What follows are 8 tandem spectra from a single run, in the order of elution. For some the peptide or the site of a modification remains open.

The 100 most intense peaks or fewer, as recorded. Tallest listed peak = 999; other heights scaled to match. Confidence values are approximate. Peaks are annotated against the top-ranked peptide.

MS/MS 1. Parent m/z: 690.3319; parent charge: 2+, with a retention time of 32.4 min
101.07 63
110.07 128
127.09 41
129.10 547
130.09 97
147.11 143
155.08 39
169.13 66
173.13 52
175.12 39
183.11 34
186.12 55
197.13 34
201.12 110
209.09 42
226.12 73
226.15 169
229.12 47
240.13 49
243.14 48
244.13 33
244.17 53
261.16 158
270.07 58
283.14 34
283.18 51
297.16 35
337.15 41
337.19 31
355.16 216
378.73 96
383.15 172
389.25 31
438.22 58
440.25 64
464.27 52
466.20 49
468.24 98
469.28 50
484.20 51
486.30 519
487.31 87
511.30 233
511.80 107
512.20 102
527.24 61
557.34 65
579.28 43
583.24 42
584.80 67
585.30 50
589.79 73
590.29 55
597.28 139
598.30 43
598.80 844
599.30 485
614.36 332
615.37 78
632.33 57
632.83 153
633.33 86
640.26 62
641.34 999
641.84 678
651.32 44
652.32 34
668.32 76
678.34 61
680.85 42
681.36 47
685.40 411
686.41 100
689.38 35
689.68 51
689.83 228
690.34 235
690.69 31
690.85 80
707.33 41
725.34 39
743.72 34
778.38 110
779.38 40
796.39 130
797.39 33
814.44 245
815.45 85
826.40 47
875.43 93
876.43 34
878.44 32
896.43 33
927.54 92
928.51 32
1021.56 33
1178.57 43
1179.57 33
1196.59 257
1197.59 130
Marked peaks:
129.10 y1-H2O
130.09 y1-NH3
147.11 y1
183.11 b2-H3PO4
201.12 internal DL-CO
226.12 internal GAP
226.15 internal PK
229.12 internal DL
240.13 b3-H3PO4
244.13 y2-NH3
261.16 y2
297.16 internal AGAP
355.16 b4-H3PO4
389.25 y3
464.27 y9++
469.28 y4-NH3
486.30 y4
487.31 y4 M+1
557.34 y5
584.80 y12-H3PO4++
585.30 y12-H3PO4++ M+1
614.36 y6
615.37 y6 M+1
641.34 parent-H3PO4++
641.84 parent-H3PO4++ M+1
668.32 b7-H3PO4
685.40 y7
686.41 y7 M+1
725.34 b8-H3PO4
796.39 b9-H3PO4
797.39 b9-H3PO4 M+1
814.44 y8
815.45 y8 M+1
Top hit: LS(+79.97)GDLEAGAPKNK
Estimated probability: 95%

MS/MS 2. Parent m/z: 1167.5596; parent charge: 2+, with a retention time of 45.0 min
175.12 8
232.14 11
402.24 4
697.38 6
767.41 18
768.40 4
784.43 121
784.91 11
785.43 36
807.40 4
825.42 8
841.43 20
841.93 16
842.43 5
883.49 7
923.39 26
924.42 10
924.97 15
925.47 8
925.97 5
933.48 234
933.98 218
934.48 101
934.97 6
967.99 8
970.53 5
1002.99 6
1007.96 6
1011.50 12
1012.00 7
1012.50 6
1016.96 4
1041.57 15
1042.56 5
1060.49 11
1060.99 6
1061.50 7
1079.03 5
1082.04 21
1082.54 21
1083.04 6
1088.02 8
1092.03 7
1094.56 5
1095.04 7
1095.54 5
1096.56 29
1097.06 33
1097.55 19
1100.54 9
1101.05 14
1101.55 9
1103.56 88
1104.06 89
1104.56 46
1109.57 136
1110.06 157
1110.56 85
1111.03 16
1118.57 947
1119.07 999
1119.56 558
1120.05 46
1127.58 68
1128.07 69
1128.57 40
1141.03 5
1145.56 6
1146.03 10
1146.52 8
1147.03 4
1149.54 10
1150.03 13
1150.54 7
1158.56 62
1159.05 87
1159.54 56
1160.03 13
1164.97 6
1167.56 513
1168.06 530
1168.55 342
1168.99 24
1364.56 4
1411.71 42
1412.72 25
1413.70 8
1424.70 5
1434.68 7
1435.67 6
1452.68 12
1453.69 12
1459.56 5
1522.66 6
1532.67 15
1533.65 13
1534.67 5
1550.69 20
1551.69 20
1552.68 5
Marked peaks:
175.12 y1
232.14 y2
402.24 y4
784.43 y8
785.43 y8 M+1
825.42 b8-H3PO4
841.43 y17++
841.93 y17++ M+1
842.43 y17++ M+2
883.49 y9
923.39 b8
924.97 y19-NH3++
925.47 y19-NH3++ M+1
925.97 y19-NH3++ M+2
933.48 y19++
933.98 y19++ M+1
934.48 y19++ M+2
967.99 y20-H3PO4++
970.53 y10
1002.99 b21-H3PO4++
1007.96 y20-H2O++
1011.50 y21-H3PO4++
1012.00 y21-H3PO4++ M+1
1012.50 y21-H3PO4++ M+2
1041.57 y11
1042.56 y11 M+1
1060.49 y21++
1060.99 y21++ M+1
1118.57 parent-H3PO4++
1119.07 parent-H3PO4++ M+1
1119.56 parent-H3PO4++ M+2
1158.56 parent-H2O++
1411.71 y15
1412.72 y15 M+1
1532.67 b15-H2O
1533.65 b15-NH3
1550.69 b15
1551.69 b15 M+1
1552.68 b15 M+2
Top hit: TLSS(+79.97)PSNRPSGEASVPPTSAVGR
Estimated probability: 80%
Other candidates: TLS(+79.97)SPSNRPSGEASVPPTSAVGR, 10%

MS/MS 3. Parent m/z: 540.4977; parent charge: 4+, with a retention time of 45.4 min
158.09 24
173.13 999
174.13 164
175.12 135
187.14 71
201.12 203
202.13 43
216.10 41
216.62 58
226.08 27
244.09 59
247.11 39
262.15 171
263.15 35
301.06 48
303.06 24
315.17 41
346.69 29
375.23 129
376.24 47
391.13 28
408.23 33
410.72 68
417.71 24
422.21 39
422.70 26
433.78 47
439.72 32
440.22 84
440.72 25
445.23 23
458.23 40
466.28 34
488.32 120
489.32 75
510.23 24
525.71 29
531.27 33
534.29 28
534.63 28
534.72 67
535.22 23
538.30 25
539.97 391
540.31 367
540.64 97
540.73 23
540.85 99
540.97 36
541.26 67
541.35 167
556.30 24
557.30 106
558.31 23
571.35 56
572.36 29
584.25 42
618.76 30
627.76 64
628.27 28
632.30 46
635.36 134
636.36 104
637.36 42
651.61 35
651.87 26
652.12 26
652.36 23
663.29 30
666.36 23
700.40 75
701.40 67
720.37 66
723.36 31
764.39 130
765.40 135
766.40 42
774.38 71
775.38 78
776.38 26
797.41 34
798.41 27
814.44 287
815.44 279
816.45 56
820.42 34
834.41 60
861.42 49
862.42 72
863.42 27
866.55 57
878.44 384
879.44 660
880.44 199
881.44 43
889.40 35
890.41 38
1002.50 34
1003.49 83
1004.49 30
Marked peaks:
158.09 y1-NH3
175.12 y1
417.71 b7++
440.22 y4-H2O
458.23 y4
525.71 y10-H2O++
534.72 y10++
535.22 y10++ M+1
557.30 b5
558.31 b5 M+1
584.25 y11++
618.76 y12-H2O++
627.76 y12++
632.30 y6
663.29 y13++
720.37 b6
834.41 b7
Top hit: ALRTDYNASVSVPDSSGPER with a calcium ion in place of two protons (+37.947 Da) (unlocalised)
Estimated probability: 40%
Other candidates: something else, 60%

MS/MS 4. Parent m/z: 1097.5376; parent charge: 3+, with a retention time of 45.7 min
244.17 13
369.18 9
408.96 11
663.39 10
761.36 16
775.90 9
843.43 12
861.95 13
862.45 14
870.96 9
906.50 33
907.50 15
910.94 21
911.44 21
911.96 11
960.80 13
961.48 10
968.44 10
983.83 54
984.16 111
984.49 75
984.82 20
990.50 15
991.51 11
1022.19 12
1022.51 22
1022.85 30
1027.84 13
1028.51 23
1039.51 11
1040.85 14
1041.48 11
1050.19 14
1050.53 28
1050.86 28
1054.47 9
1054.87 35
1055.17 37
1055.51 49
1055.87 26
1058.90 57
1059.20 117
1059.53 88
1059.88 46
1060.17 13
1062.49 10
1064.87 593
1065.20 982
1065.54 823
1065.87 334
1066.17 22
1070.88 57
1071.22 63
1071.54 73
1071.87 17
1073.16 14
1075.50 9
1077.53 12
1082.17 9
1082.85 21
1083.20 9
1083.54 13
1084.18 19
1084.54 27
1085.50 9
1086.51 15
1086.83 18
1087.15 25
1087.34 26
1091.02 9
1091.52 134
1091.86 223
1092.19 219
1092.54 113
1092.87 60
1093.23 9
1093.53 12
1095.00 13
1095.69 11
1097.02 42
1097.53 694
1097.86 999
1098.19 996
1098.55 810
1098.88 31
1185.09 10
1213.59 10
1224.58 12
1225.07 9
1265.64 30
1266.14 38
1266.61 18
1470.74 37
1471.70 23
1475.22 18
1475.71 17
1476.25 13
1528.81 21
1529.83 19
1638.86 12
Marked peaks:
244.17 y2
663.39 y6-H3PO4
761.36 y6
843.43 b8
861.95 y16-H3PO4++
862.45 y16-H3PO4++ M+1
910.94 y16++
911.44 y16++ M+1
1039.51 y19++
1064.87 parent-H3PO4+++
1065.20 parent-H3PO4+++ M+1
1065.54 parent-H3PO4+++ M+2
1065.87 parent-H3PO4+++ M+3
1084.54 b11
1091.52 parent-H2O+++
1091.86 parent-H2O+++ M+1
1092.19 parent-H2O+++ M+2
1213.59 b12
1224.58 y23++
1265.64 b25++
1266.14 b25++ M+1
1266.61 b13-H2O
1470.74 b15
1475.22 b29-H3PO4++
1475.71 b29-H3PO4++ M+1
1528.81 y14-H3PO4
1529.83 y14-H3PO4 M+1
Top hit: TLSSPSNRPSGEASVPPTSAVGRMYPPRS(+79.97)PK
Estimated probability: 55%
Other candidates: something else, 45%

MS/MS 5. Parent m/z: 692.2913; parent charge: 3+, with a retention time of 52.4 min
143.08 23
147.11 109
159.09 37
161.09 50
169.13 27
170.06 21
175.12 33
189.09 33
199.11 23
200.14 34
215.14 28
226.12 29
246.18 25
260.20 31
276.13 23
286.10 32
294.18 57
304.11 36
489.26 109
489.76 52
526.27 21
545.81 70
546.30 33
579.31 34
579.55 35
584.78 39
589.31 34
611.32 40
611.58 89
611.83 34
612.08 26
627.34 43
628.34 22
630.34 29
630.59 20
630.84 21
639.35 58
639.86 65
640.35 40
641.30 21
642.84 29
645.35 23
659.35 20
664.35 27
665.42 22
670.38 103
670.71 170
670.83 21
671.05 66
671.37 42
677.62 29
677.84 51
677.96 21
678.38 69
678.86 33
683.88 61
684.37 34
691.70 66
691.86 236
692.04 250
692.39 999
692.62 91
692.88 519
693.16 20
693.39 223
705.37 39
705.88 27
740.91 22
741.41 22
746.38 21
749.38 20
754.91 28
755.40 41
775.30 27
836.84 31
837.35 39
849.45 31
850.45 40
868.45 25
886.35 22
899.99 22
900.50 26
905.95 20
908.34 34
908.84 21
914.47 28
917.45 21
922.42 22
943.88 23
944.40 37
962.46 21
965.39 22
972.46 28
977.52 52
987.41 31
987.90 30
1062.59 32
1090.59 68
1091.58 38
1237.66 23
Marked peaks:
147.11 y1
161.09 a2
189.09 b2
260.20 y2
286.10 b3-H2O
304.11 b3
526.27 y4
641.30 y5
775.30 b14++
836.84 y14++
908.34 b16++
908.84 b16++ M+1
943.88 y16++
987.41 y17++
987.90 y17++ M+1
Top hit: TSDVTSTKGNEFEDYCLK, carrying a calcium ion in place of two protons (+37.947 Da) at an undetermined site
Estimated probability: 40%
Other candidates: something else, 60%

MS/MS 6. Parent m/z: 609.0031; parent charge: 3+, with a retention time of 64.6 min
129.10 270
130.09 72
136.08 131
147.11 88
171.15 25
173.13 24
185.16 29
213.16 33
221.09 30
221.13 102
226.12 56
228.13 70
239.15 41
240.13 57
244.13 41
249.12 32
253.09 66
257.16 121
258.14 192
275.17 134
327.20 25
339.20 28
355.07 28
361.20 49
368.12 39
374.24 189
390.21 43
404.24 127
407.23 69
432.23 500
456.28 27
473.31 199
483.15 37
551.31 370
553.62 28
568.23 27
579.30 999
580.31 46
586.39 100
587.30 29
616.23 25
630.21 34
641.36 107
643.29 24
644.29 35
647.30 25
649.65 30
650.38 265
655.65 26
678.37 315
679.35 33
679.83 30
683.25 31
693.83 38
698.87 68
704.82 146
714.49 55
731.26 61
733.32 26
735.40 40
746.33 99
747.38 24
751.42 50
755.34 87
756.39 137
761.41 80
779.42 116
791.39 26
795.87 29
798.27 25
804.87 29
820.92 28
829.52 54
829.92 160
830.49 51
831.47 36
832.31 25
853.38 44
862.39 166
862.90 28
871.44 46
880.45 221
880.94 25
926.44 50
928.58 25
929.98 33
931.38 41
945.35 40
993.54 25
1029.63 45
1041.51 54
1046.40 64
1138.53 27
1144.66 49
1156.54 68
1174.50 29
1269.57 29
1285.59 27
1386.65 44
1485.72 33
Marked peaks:
129.10 y1-H2O
130.09 y1-NH3
147.11 y1
226.12 b2-H2O
244.13 b2
456.28 y4-NH3
473.31 y4
586.39 y5
829.52 y7
928.58 y8
1029.63 y9
Top hit: KDGPM(+15.99)HITVKDLLNVK as its M+1 isotope
Estimated probability: 80%
Other candidates: something else, 20%

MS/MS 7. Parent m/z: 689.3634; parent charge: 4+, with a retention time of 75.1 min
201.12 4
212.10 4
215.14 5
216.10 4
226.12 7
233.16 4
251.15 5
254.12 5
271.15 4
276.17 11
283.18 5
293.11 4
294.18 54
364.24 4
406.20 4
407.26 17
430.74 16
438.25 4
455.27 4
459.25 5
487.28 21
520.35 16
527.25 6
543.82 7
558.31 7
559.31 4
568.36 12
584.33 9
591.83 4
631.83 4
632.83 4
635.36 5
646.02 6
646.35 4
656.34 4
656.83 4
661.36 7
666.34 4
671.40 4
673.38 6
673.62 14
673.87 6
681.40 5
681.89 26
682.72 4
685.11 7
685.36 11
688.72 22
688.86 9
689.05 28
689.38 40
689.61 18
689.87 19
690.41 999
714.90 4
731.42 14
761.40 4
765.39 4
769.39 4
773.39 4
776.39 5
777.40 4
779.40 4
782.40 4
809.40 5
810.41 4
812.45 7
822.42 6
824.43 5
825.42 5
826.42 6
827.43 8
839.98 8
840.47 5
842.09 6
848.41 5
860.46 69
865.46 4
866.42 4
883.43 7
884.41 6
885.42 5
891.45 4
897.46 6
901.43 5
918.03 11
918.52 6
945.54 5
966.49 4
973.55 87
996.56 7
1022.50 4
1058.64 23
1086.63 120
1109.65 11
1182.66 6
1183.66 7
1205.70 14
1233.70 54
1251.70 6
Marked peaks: -
Top hit: none found

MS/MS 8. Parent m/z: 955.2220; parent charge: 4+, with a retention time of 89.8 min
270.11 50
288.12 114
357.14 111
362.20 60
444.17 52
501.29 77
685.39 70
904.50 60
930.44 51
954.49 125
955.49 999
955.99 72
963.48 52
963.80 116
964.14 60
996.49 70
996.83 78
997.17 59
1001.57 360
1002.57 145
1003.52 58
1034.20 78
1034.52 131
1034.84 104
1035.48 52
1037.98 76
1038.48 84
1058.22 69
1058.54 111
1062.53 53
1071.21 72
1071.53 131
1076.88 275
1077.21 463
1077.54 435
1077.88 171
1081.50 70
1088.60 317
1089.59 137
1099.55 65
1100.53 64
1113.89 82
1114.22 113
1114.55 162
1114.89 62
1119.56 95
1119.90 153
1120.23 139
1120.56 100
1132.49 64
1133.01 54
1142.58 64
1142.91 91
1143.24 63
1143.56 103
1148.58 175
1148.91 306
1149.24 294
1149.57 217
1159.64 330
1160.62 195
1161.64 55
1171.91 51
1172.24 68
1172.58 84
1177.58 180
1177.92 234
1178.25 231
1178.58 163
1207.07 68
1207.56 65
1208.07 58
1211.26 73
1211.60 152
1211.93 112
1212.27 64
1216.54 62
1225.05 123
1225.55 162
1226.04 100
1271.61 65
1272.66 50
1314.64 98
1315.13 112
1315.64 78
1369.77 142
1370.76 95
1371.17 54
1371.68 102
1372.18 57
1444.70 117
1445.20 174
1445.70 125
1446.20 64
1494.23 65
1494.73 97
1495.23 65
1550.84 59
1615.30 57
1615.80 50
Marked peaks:
270.11 b3-H2O
288.12 b3
357.14 b4-H2O
362.20 y4
444.17 b5-H2O
501.29 y10++
685.39 y14++
904.50 y9
930.44 b10
963.48 b18++
996.49 y27+++
996.83 y27+++ M+1
997.17 y27+++ M+2
1001.57 y10
1002.57 y10 M+1
1003.52 y19++
1034.20 y28+++
1037.98 b19-H2O++
1038.48 b19-H2O++ M+1
1076.88 y30+++
1077.21 y30+++ M+1
1077.54 y30+++ M+2
1077.88 y30+++ M+3
1088.60 y11
1119.56 y31+++
1119.90 y31+++ M+1
1120.23 y31+++ M+2
1120.56 y31+++ M+3
1148.58 y32+++
1148.91 y32+++ M+1
1149.24 y32+++ M+2
1149.57 y32+++ M+3
1159.64 y12
1177.58 y33+++
1177.92 y33+++ M+1
1178.25 y33+++ M+2
1178.58 y33+++ M+3
1207.07 y22++
1207.56 y22++ M+1
1208.07 y22++ M+2
1211.26 y34+++
1211.60 y34+++ M+1
1211.93 y34+++ M+2
1212.27 y34+++ M+3
1216.54 b22-NH3++
1225.05 b22++
1225.55 b22++ M+1
1226.04 b22++ M+2
1314.64 y24++
1369.77 y14
1370.76 y14 M+1
1371.17 y25++
1371.68 y25++ M+1
1372.18 y25++ M+2
1444.70 y26++
1445.20 y26++ M+1
1445.70 y26++ M+2
1446.20 y26++ M+3
1494.23 y27++
1494.73 y27++ M+1
1495.23 y27++ M+2
Top hit: ADTSSQGALVFLSKDYEIENQNPLASPTNTLLGSAK and a potassium ion in place of a proton (+37.956 Da), position not fixed by the fragments
Estimated probability: 90%

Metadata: The sample derives from Mus musculus. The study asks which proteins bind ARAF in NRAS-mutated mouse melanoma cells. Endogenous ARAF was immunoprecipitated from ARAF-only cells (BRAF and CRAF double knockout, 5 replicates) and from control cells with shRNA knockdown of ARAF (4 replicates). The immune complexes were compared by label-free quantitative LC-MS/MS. Recorded for this sample: strain: NRAS-mutated mouse melanoma cells; material: cultured melanoma cells; medium: HAM F-12 with 10% fetal bovine serum; extract: anti-ARAF immunoprecipitation, on-bead tryptic digest. The proteins underwent trypsin digestion. The peptide ions were fragmented by HCD; the mass spectrometer was Q Exactive HF-X.